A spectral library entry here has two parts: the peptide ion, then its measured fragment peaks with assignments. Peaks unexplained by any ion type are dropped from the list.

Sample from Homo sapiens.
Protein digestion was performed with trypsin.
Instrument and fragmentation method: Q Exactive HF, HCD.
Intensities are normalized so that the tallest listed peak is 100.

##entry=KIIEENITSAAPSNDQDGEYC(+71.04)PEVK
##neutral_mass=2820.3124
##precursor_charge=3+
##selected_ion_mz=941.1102
[227.103,23] (int(PE));[244.094,7] (int(EN));[246.182,33] (y2);[281.125,8] (int(PSN-H2O));[299.135,9] (int(PSN));[326.172,13] (int(PEV));[355.272,10] (b3);[401.149,8] (int(C(+71.04)PE));
[414.163,39] (int(PSND));[472.277,100] (y4);[486.220,9] (int(IEEN));[505.779,8] (b9-H2O^2);[541.296,8] (b10-H2O^2);[542.220,12] (int(PSNDQ));[613.358,9] (b5);[646.325,36] (y5);
[657.245,18] (int(PSNDQD));[727.402,26] (b6);[809.386,31] (y6);[817.840,10] (y14-NH3^2);[826.346,27] (y14^2);[840.490,23] (b7);[923.531,7] (b8-H2O);[995.451,48] (y8);
[1010.554,11] (b9-H2O);[1028.564,14] (b9);[1081.585,9] (b10-H2O);[1099.603,17] (b10);[1110.482,24] (y9);[1152.634,9] (b11-H2O);[1153.623,8] (b11-NH3);[1170.637,51] (b11);
[1221.518,7] (y10-NH3);[1238.538,12] (y10);[1554.630,10] (y13);[1634.680,8] (y14-NH3);[1651.698,25] (y14)
Probability: 0.90

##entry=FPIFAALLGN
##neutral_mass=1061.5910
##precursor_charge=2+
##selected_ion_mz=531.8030
[86.097,100] (L/I immonium);[87.056,12] (N immonium);[120.081,33] (F immonium);[133.061,30] (y1);[173.056,25] (y2-NH3);[190.082,15] (y2);[245.129,3] (b2);[358.212,7] (b3);
[429.250,4] (int(PIFA));[500.287,7] (int(PIFAA));[613.371,4] (int(PIFAAL));[647.358,3] (b6)
Probability: 0.98

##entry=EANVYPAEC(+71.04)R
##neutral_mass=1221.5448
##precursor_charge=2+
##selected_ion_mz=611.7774
[87.056,5] (N immonium);[102.055,9] (a1);[136.075,100] (Y immonium);[158.092,5] (y1-NH3);[173.092,4] (a2);[175.119,24] (y1);[183.076,4] (b2-H2O);[297.119,15] (b3-H2O);
[315.130,12] (b3);[349.164,7] (y2);[646.296,29] (y5);[809.359,14] (y6)
Probability: 0.90